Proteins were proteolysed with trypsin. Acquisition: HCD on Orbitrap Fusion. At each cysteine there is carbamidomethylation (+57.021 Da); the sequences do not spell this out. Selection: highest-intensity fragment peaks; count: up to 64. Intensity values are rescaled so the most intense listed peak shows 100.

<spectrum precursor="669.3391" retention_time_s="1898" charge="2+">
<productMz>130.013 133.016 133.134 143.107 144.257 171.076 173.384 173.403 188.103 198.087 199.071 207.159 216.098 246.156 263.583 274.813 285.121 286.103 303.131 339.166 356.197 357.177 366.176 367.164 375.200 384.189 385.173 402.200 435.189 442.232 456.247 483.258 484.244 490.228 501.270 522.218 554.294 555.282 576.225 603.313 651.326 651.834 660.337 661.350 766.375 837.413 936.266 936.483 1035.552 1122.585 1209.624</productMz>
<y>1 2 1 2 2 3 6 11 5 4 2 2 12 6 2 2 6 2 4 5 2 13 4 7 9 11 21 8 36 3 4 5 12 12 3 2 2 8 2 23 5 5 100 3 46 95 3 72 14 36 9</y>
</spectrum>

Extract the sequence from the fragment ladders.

The neutral mass calculated from the precursor m/z 669.3391 and charge 2+ is 1336.664 Da.

From a start of water plus a proton (19.018), the y ions read from the C-terminal end:
y2 246.156: +227.138 = a gap consistent with A + R, or L/I + N, or Q + V
y3 375.200: +129.044 = E
y4 490.228: +115.028 = D
y5 603.313: +113.085 = L/I
y6 766.375: +163.062 = Y
y7 837.413: +71.038 = A
y8 936.483: +99.070 = V
y9 1035.552: +99.069 = V
y10 1122.585: +87.033 = S
y11 1209.624: +87.039 = S
The gap from the last y ion to the whole peptide (MH+) is 128.05, which corresponds to Q

b ladder (N-terminus first), start = proton (1.007):
b2 216.098: +215.091 = a gap consistent with N + T, or Q + S
b3 303.131: +87.033 = S
b4 402.200: +99.069 = V
b5 501.270: +99.070 = V

These steps get as far as QSSVVAYLDE[227.138], leaving the gaps open. L is written for L/I.

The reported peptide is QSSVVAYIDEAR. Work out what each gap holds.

227.138 = AR (calculated 227.138)
The peptide's calculated mass is 1336.662 Da.

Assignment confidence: 0.99
Fragment annotation:
* 660.337 = parent-H2O++
* 837.413 = y7+
* 936.483 = y8+
* 766.375 = y6+
* 1122.585 = y10+
* 603.313 = y5+
* 385.173 = b4-NH3+
* 1035.552 = y9+
* 484.244 = b5-NH3+
* 216.098 = b2+
* 490.228 = y4+
* 384.189 = b4-H2O+
* 1209.624 = y11+
* 375.200 = y3+
* 555.282 = b6-NH3+
* 402.200 = b4+
* 246.156 = y2+
* 285.121 = b3-H2O+
* 483.258 = b5-H2O+
* 188.103 = a2+
* 303.131 = b3+
* 198.087 = b2-H2O+
* 501.270 = b5+
* 199.071 = b2-NH3+
* 286.103 = b3-NH3+
* 554.294 = b6-H2O+